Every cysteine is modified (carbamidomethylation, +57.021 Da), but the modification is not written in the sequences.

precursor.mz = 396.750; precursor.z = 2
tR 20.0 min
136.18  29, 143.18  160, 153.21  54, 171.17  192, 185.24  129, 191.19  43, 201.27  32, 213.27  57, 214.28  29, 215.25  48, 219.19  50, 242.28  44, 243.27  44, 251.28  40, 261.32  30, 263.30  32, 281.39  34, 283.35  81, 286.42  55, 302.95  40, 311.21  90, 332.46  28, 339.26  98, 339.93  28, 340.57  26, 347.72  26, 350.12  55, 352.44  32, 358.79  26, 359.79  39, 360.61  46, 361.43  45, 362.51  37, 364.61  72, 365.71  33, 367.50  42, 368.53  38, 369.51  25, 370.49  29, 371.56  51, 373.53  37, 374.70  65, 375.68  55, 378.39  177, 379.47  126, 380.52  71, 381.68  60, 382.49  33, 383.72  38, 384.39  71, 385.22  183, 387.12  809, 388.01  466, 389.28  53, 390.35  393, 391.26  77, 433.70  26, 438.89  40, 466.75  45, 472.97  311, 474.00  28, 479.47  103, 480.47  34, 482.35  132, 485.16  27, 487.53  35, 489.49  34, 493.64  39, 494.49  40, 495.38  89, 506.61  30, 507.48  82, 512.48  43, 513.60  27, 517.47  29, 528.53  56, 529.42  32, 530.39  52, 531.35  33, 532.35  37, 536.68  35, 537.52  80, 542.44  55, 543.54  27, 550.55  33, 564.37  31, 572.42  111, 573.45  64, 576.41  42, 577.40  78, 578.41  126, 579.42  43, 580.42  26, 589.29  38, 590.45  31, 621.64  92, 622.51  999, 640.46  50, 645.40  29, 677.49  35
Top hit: AVDLIQK[+6.0201] (90%)
Modifications: a heavy SILAC label on K7; Formula: C29[13C]6H63N9O11; Calculated mass: 791.4848 Da; Backbone bonds with an ion: 4 of 6; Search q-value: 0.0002; Observed mass: 791.485 Da
Explained peaks:
ion	m/z
a2	143.18
b2	171.17
y4	507.48
b5	512.48
y5	622.51
b6	640.46

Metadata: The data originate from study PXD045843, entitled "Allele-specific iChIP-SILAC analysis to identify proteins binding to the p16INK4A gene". Material from Homo sapiens was analysed. Sample conditions: strain: HCT116; material: cells; treatment: anti-FLAG immunoprecipitation (iChIP of p16INK4A locus). Digestion was done with trypsin. Acquisition details: instrument LTQ Orbitrap Velos, fragmentation CID. Fragment masses are of low resolution, good to about 0.5 m/z.